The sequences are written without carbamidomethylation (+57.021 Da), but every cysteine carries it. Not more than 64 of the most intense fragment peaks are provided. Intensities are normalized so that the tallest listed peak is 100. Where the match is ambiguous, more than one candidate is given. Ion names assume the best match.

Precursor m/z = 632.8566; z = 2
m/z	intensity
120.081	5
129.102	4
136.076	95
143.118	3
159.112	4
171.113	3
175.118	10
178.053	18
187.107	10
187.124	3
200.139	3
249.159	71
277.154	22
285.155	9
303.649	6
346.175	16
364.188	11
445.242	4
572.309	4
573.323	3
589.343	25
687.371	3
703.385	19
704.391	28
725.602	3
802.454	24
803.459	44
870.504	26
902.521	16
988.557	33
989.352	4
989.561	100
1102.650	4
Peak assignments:
* 175.118 = y1
* 589.343 = y5
* 703.385 = y6
* 802.454 = y7
* 988.557 = y9
* 277.154 = b2
* 364.188 = b3
* 346.175 = b3-H2O
* 445.242 = b4-H2O
* 249.159 = a2
* 143.118 = internal-GI-CO
* 159.112 = internal-SV-CO
* 171.113 = internal-GI
* 187.107 = internal-SV
* 120.081 = imm F
* 136.076 = imm Y
Sequences that fit:
1) YLSVVNPGIFR (prob. 0.99)
Formula: C60H93N15O15
Theoretical neutral mass: 1263.6976 Da
Backbone bonds with an ion: 6 of 10
Protein match: Cytochrome P450 (RAM_03335, A0A9R0U625)
Residues: 299-309

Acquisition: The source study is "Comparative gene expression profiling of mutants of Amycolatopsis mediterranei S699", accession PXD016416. The biological source of the sample is Amycolatopsis mediterranei S699. Recorded for this sample: material: cells. The protein sample was treated with trypsin for digestion. Which instrument? Q Exactive.